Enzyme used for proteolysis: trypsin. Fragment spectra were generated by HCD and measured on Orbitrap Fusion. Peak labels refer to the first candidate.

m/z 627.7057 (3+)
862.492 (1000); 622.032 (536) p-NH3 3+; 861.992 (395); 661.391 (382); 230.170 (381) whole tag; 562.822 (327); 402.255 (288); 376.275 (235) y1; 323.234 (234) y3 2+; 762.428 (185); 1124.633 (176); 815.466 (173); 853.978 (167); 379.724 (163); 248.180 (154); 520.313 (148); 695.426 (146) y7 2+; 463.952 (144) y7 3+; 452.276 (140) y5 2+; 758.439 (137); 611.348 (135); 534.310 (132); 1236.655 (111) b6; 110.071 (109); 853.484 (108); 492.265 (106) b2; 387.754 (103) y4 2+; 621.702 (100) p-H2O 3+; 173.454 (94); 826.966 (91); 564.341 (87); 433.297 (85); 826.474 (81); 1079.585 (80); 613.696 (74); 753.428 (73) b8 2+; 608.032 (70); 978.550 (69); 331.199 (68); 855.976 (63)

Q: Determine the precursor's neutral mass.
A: 1880.095 Da, the result of (m/z minus 1.00728) times 3.

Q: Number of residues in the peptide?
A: Length: 9 residues.

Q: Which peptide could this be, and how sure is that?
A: (tmt)-FDK(tmt)EEEIRK(tmt) (99%)